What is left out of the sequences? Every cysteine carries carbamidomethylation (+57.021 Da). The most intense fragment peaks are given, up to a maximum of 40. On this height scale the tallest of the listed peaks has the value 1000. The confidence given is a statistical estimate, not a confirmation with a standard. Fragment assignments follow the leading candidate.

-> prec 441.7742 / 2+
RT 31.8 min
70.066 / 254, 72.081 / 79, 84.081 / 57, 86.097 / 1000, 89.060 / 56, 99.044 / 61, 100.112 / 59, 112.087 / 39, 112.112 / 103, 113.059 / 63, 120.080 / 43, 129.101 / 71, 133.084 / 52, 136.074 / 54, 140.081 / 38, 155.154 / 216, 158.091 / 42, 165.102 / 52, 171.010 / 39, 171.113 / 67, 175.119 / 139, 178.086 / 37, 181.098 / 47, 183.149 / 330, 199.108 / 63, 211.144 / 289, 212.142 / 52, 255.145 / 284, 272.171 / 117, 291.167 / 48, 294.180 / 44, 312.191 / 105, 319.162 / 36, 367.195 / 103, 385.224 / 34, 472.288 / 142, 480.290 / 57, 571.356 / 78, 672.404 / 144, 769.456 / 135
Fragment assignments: none
Shortlist: not identified

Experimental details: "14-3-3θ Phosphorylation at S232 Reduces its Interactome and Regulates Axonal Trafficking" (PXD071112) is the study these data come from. Species sampled: Mus musculus. Sample conditions: material: cerebral cortex; genotype: Cre control; sex: male; time: 3 months of age; extract: anti-14-3-3θ immunoprecipitation. Protease: trypsin. MS/MS on LTQ Orbitrap Velos, fragmentation by HCD.